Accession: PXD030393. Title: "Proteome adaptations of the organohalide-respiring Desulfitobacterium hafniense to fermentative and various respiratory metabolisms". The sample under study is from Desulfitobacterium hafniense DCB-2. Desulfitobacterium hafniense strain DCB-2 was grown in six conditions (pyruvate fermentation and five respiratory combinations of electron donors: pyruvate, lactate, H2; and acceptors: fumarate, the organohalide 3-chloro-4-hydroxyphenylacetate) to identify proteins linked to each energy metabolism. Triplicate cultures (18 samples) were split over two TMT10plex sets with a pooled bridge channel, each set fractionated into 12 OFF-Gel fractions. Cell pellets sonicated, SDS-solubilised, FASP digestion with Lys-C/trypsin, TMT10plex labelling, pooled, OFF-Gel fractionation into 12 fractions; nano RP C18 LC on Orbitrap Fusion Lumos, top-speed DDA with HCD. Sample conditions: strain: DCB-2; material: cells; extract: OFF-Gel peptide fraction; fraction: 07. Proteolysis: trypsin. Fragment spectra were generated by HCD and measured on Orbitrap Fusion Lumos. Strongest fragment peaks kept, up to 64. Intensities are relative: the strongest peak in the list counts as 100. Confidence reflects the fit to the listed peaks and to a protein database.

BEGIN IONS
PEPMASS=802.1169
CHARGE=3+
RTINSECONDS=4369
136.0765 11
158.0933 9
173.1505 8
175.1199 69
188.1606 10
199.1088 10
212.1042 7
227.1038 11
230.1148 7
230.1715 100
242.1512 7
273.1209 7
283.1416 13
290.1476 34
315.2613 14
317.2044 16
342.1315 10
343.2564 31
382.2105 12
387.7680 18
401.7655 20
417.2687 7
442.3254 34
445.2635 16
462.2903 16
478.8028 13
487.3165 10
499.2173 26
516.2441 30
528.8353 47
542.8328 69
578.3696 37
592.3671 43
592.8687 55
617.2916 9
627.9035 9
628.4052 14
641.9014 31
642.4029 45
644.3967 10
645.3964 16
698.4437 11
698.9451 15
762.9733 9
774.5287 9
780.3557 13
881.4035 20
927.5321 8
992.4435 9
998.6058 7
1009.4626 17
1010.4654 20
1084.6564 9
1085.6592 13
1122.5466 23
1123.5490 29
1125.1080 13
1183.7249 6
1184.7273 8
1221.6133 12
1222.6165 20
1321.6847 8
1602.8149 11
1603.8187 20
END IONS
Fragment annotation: 230.1715 cleaved tag; 175.1199 y1; 542.8328 b6(2+); 592.8687 b7(2+) M+1; 642.4029 b8(2+) M+1; 592.3671 b7(2+); 290.1476 y2; 641.9014 b8(2+); 516.2441 y4; 1123.5490 y9 M+1; 499.2173 y4-NH3; 1122.5466 y9; 401.7655 b3(2+); 1010.4654 y8 M+1; 1603.8187 y14 M+1; 881.4035 y7; 1009.4626 y8; 317.2044 b1; 445.2635 b2; 698.9451 b9(2+) M+1; 283.1416 int(PGQ); 780.3557 y6; 478.8028 b5(2+); 382.2105 int(PGQV); 1221.6133 y10; 1602.8149 y14; 227.1038 int(PE); 698.4437 b9(2+); 136.0765 imm. Y; 342.1315 int(PED); 199.1088 int(TP); 1084.6564 b6; 617.2916 y5; 992.4435 y8-NH3; 774.5287 a3; 158.0933 y1-NH3; 1184.7273 b7 M+1; 230.1148 int(QT); 273.1209 y2-NH3; 417.2687 a2; 212.1042 int(QT-H2O); 242.1512 int(IQ); 1183.7249 b7
Likeliest peptide: [TMT6plex]-SQK[TMT6plex]PGQVVIQTYTPEDR (0.99)
Formula: C100[13C]8H176N26[15N]2O33; Intensity explained: 72%; Bond coverage: 14 of 16; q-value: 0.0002; Protein match: Replication restart protein PriA (priA, B8FS82); Organism: Desulfitobacterium hafniense; Neutral mass: 2403.329 Da